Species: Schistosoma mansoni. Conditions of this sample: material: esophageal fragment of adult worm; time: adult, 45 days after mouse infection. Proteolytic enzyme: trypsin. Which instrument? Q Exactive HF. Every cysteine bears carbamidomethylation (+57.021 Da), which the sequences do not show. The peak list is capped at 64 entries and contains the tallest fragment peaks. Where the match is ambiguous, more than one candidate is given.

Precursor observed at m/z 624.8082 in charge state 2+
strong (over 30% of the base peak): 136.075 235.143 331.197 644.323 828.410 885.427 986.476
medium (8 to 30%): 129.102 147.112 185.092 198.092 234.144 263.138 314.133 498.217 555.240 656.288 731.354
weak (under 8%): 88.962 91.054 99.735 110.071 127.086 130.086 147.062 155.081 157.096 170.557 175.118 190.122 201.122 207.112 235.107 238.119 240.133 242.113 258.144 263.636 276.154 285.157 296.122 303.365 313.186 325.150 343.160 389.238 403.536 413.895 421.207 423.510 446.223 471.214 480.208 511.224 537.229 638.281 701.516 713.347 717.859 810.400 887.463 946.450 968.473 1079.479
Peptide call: YVTGPSPTDPSK (confidence 99%)
PTMs: none | Mass error: -1.2 ppm | Protein: vesicle-fusing ATPase (G4VPD0) | Position in protein: 352-363 | Protein's organism: Schistosoma mansoni | Precursor neutral mass: 1247.602 Da | Residues the ladder does not order: Y1-V2, P7-T8
Annotation: y1 +K at 147.112; y2 +S at 234.144; y3 +P at 331.197; y4 +D at 446.223; y6 +PT at 644.323; y7 +S at 731.354; y8 +P at 828.410; y9 +G at 885.427; y10 +T at 986.476; b2 +YV at 263.138; b4 +TG at 421.207; y1-H2O at 129.102; y1-NH3 at 130.086; y3-H2O at 313.186; y7-H2O at 713.347; y8-H2O at 810.400; y10-H2O at 968.473; a2 at 235.143; int. GP-CO at 127.086; int. GP at 155.081; int. PS-CO at 157.096; int. PS at 185.092; int. VT at 201.122; int. VTG-H2O at 240.133; int. GPS at 242.113; int. VTG at 258.144; int. PTD-H2O at 296.122; int. PTD at 314.133; int. TGPS at 343.160; int. PSPTD at 498.217; Imm-Y at 136.075